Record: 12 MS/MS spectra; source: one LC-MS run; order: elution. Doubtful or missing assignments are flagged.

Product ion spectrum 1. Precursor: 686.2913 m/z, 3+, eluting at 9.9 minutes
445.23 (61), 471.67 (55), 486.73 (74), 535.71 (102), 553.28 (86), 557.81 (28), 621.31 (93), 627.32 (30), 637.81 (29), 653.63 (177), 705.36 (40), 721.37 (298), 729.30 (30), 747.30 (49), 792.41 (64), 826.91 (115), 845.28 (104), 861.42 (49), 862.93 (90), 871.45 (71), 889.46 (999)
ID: HASSS[+79.9663]PES[+79.9663]PKPAPAPGSHR
Match confidence: low
Competing matches: HAS[+79.9663]SSPES[+79.9663]PKPAPAPGSHR - very low; HASS[+79.9663]SPES[+79.9663]PKPAPAPGSHR - very low
Same sequence; the site is what is uncertain.
Taxon: Homo sapiens
Fragment ions, assuming the first:
445.23	y9^2+
471.67	b9-H3PO4^2+
553.28	y5
557.81	y11^2+
653.63	precursor-H3PO4^3+
705.36	y14-H3PO4^2+
721.37	y7
792.41	y8
845.28	b8-H3PO4
871.45	y9-H2O
889.46	y9

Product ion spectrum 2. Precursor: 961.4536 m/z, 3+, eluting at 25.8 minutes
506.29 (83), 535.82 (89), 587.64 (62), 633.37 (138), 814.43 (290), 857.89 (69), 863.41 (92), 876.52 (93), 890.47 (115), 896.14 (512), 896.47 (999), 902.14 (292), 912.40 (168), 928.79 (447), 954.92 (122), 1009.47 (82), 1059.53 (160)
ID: RRPGAQPLPPPPPS[+79.9663]QS[+79.9663]PEPTEPHPR
Match confidence: low
Fragment ions:
506.29	y4
535.82	b10^2+
857.89	y15-H3PO4^2+
876.52	b8
928.79	precursor-H3PO4^3+
1059.53	y9

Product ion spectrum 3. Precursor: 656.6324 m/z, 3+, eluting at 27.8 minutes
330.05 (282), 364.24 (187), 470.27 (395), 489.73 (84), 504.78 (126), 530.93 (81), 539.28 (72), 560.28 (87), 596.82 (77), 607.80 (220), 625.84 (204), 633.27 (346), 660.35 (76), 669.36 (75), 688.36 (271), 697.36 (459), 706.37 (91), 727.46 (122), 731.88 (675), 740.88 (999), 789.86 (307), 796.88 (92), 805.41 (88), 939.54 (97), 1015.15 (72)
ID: SSSQSGSGPSS[+79.9663]PDSVLRPR
Match confidence: moderate
Fragment ions:
364.24	y6^2+
470.27	y8^2+
504.78	y9-H3PO4^2+
596.82	y11-H3PO4^2+
697.36	y14-H3PO4^2+
727.46	y6
740.88	y15-H3PO4^2+
789.86	y15^2+
939.54	y8

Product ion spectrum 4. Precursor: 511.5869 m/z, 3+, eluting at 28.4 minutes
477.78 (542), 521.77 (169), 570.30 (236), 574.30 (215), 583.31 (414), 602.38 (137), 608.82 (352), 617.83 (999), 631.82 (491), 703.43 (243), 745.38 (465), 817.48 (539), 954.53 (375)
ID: SLS[+79.9663]PNHNTLQTLK
Match confidence: very high
Mass error: -0.5 ppm
Matched intensity: 63%
Taxon: Homo sapiens
Fragment ions:
477.78	y8^2+
583.31	y10^2+
602.38	y5
617.83	y11-H3PO4^2+
703.43	y6
817.48	y7
954.53	y8

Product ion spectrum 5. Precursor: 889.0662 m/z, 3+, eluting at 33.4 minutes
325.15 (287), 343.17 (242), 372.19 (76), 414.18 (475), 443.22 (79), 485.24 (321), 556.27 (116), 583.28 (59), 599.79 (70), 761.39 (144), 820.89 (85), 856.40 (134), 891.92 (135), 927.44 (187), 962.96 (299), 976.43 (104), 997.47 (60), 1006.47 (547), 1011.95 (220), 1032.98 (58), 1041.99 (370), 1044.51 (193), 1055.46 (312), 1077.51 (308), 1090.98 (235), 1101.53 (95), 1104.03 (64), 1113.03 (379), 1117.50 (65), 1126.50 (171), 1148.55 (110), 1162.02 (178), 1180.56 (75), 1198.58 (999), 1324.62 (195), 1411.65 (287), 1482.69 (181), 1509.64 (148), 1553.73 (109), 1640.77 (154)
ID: [+42.0106]-AASAAAASAAAASAASGS[+79.9663]PGPGEGSAGGEKR
Match confidence: high
Mass error: -0.3 ppm
Matched intensity: 88%
Taxon: Homo sapiens
Fragment ions:
325.15	b4-H2O
372.19	y8-H2O^2+
485.24	b6
556.27	b7
599.79	y13^2+
761.39	y8
820.89	y19-H3PO4^2+
856.40	b11
891.92	y21-H3PO4^2+
927.44	b12
962.96	y23-H3PO4^2+
976.43	y22^2+
1006.47	y24-H3PO4^2+
1011.95	y23^2+
1041.99	y25-H3PO4^2+
1044.51	y11
1055.46	y24^2+
1077.51	y26-H3PO4^2+
1090.98	y25^2+
1101.53	y12
1113.03	y27-H3PO4^2+
1117.50	y26-H2O^2+
1126.50	y26^2+
1148.55	y28-H3PO4^2+
1162.02	y27^2+
1180.56	y13-H2O
1198.58	y13
1324.62	y15-H3PO4
1411.65	y16-H3PO4
1482.69	y17-H3PO4
1509.64	y16
1553.73	y18-H3PO4
1640.77	y19-H3PO4

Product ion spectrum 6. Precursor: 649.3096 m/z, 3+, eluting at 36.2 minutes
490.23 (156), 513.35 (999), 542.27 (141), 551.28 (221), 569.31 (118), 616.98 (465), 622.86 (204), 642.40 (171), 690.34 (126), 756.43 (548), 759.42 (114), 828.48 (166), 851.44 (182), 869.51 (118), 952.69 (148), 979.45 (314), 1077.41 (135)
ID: FSFRS[+79.9663]QEDLNEPIKR
Match confidence: low
Competing matches: FS[+79.9663]FRSQEDLNEPIKR - low
Same sequence; the site is what is uncertain.
Taxon: Homo sapiens
Fragment ions, assuming the first:
490.23	b8-H3PO4^2+
513.35	y4
642.40	y5
1077.41	b8

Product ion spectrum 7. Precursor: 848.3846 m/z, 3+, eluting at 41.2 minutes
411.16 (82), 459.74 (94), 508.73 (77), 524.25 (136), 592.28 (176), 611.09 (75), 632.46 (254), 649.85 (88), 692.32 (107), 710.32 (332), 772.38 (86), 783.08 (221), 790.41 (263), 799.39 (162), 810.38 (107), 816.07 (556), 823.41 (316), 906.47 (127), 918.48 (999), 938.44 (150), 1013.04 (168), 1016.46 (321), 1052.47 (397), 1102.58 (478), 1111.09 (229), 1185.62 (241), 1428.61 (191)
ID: HGTDLWIDNMSSAVPNHS[+79.9663]PEKK
Match confidence: high
Mass error: +0.3 ppm
Matched intensity: 50%
Taxon: Homo sapiens
Fragment ions:
411.16	b4
459.74	y8-H3PO4^2+
508.73	y8^2+
524.25	b5
692.32	b6-H2O
710.32	b6
823.41	b7
918.48	y8-H3PO4
938.44	b8
1016.46	y8
1052.47	b9
1428.61	b13

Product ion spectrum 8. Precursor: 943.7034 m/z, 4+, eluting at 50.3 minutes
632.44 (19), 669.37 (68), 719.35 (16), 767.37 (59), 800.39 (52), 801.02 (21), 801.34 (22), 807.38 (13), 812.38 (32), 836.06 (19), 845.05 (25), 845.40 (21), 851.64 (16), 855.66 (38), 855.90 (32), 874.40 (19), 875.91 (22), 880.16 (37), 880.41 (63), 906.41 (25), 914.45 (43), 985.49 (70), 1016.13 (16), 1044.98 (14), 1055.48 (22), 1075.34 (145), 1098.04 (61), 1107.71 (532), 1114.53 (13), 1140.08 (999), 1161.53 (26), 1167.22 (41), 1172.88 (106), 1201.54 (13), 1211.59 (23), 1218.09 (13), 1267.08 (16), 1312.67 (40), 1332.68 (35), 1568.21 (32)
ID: AAIPPPVYEEQDRPRS[+79.9663]PTGPSNSFLANMGGTVAHK
Match confidence: very low
Competing matches: AAIPPPVY[+79.9663]EEQDRPRSPTGPSNSFLANMGGTVAHK - very low; AAIPPPVYEEQDRPRSPTGPS[+79.9663]NSFLANMGGTVAHK - very low; AAIPPPVYEEQDRPRSPT[+79.9663]GPSNSFLANMGGTVAHK - very low
Same sequence; the site is what is uncertain.
Fragment ions, assuming the first:
669.37	y7
767.37	y15^2+
800.39	y8
807.38	y16-NH3^2+
914.45	y9
985.49	y10
1172.88	y32^3+
1332.68	y13

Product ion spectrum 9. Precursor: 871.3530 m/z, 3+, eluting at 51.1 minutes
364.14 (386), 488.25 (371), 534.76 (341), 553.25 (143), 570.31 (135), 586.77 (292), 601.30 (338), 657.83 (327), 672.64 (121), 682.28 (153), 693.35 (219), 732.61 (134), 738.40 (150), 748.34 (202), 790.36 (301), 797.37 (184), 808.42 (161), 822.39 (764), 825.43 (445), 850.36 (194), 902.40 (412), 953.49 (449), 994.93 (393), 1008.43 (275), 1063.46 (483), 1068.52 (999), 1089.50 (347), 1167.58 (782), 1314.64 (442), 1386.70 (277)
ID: SFEYS[+79.9663]DC[+57.0215]EEAFVDQSHLQANR
Match confidence: low
Competing matches: S[+79.9663]FEYSDC[+57.0215]EEAFVDQSHLQANR - very low; SFEY[+79.9663]SDC[+57.0215]EEAFVDQSHLQANR - very low
Same sequence; the site is what is uncertain.
Taxon: Homo sapiens
Fragment ions, assuming the first:
488.25	y4
534.76	y9^2+
657.83	y11^2+
693.35	y12^2+
738.40	y6
822.39	y14^2+
825.43	y7
902.40	y15^2+
953.49	y8
1068.52	y9
1167.58	y10
1314.64	y11

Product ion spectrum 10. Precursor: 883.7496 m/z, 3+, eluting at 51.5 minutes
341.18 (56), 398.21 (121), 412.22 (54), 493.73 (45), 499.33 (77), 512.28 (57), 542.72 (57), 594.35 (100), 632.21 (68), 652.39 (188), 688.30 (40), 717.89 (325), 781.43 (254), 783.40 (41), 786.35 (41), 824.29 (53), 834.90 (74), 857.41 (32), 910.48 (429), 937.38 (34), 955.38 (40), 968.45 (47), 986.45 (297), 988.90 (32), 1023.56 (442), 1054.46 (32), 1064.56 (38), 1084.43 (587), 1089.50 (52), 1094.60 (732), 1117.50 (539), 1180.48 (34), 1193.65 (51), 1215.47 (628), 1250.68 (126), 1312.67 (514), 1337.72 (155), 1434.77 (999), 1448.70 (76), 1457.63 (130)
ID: RQES[+79.9663]SSSLEMPSGVALEEGAHVLR
Match confidence: very low
Competing matches: RQESS[+79.9663]SSLEMPSGVALEEGAHVLR - very low; RQESSS[+79.9663]SLEMPSGVALEEGAHVLR - very low; RQESSSS[+79.9663]LEMPSGVALEEGAHVLR - very low
Same sequence; the site is what is uncertain.
Taxon: Homo sapiens
Fragment ions, assuming the first:
412.22	internal-PSGVA
493.73	b9-H3PO4^2+
512.28	y9^2+
542.72	b9^2+
652.39	y6
717.89	y14^2+
781.43	y7
783.40	y15^2+
824.29	b7-H2O
857.41	b8-H3PO4
910.48	y8
937.38	b8-H2O
955.38	b8
986.45	b9-H3PO4
1023.56	y9
1054.46	b20-H2O^2+
1084.43	b9
1094.60	y10
1117.50	b10-H3PO4
1193.65	y11
1215.47	b10
1250.68	y12
1337.72	y13
1434.77	y14

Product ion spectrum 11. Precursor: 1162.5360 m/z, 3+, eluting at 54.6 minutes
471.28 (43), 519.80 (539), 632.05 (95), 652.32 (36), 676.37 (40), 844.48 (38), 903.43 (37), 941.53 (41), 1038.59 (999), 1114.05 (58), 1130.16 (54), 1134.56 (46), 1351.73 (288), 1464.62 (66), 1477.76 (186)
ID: TYEQIKVDENENC[+57.0215]SSLGS[+79.9663]PSEPPQTLDLVR
Match confidence: low
Fragment ions:
471.28	y8^2+
519.80	y9^2+
676.37	y12^2+
844.48	y7
941.53	y8
1038.59	y9
1351.73	y12
1477.76	y14-H3PO4

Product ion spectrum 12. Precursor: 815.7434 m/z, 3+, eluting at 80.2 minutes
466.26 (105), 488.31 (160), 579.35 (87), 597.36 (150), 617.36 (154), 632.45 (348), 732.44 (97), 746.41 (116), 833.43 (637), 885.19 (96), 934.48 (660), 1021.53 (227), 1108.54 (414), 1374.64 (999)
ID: SILTS[+79.9663]LLLNSSQSSTSEETVLR
Match confidence: very low
Competing matches: S[+79.9663]ILTSLLLNSSQSSTSEETVLR - very low; SILT[+79.9663]SLLLNSSQSSTSEETVLR - very low; SILTSLLLNS[+79.9663]SQSSTSEETVLR - very low
Same sequence; the site is what is uncertain.
Fragment ions, assuming the first:
488.31	y4
597.36	b6-H3PO4
617.36	y5
746.41	y6
833.43	y7
934.48	y8
1021.53	y9
1108.54	y10

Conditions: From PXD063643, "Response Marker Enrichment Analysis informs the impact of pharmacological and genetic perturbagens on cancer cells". The biological source of the sample is Homo sapiens. This study builds and validates an enrichment method, Response Marker Enrichment Analysis, for inferring the effects of drugs on cancer cells from proteomics data. In this phosphoproteomics set, three acute myeloid leukaemia cell lines (P31/FUJ, MV4-11, HL-60) were treated with cytarabine for 2, 6 or 24 hours or left as controls, in triplicate, to build compound activity marker signatures. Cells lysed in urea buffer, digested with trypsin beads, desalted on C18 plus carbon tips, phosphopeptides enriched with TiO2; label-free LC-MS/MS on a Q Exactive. Conditions of this sample: strain: HL-60; material: acute myeloid leukaemia cell line cells; health: acute myeloid leukaemia; treatment: cytarabine; dose: 2 µM; time: 6 h; extract: phosphopeptide enrichment (TiO2). Digestion protease: trypsin. Spectra from Q Exactive.